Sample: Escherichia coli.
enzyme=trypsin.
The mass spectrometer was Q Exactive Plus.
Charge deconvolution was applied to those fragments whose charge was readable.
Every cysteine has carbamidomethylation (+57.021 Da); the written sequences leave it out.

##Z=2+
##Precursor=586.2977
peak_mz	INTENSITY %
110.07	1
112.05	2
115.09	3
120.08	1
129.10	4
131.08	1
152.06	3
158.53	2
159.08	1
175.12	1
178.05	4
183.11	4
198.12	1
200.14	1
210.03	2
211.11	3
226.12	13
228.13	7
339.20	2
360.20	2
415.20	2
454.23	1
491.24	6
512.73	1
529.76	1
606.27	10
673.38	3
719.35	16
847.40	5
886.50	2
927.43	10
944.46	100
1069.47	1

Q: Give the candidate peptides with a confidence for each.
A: LNPQIDMGQR
Probability: 0.99

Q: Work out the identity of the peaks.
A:
y1	175.12
int. PQ-28	198.12
a2	200.14
b2-17	211.11
int. PQ	226.12
b2	228.13
int. PQI	339.20
y3	360.20
y7-18^2	415.20
int. PQID	454.23
y4	491.24
y9^2	529.76
y5	606.27
y6	719.35
y7	847.40
y8-17	927.43
y8	944.46

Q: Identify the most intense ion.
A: That's y8 at m/z 944.46, in other words the last 8 residues (PQIDMGQR), charge 1+.